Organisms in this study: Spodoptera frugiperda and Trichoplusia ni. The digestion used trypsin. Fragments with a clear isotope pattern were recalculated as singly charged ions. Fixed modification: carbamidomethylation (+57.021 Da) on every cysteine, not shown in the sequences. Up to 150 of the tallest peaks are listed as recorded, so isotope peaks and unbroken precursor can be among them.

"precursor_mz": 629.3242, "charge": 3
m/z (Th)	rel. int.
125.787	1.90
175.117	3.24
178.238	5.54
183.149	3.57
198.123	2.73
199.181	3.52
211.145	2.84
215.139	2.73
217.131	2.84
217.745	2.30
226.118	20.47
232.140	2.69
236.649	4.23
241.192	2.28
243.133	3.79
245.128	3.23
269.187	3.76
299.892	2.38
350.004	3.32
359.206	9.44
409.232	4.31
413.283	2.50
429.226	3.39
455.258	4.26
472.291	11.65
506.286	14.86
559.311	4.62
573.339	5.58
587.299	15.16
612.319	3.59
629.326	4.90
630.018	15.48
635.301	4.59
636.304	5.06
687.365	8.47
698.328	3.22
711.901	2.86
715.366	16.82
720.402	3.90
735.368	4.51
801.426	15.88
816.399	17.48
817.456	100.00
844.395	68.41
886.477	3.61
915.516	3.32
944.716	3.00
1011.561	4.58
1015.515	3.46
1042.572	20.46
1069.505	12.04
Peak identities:
817.456 y7
844.395 b7
226.118 PQ internal
1042.572 y9
715.366 b6
587.299 b5
1069.505 b9
472.291 y4
359.206 b3
687.365 a6
573.339 y5
629.326 precursor 3+
409.232 y7 2+
455.258 y4-NH3
236.649 y4 2+
720.402 y6
183.149 PI-CO internal
175.117 y1
245.128 y2-NH3
698.328 b6-NH3
211.145 PI internal
198.123 PQ-CO internal
Likeliest peptide: RTTPMQEPQPFTPISR
Posterior probability: 0.99
Could also be: nothing close
Error: -0.4 ppm
Explained intensity: 69%
Protein: Eukaryotic translation initiation factor 4 gamma 3 isoform X1 (LOC113495640, A0A7E5VPR5)
Order taken from the database: R1-T3, P4-M5, P8-Q9, P13-S15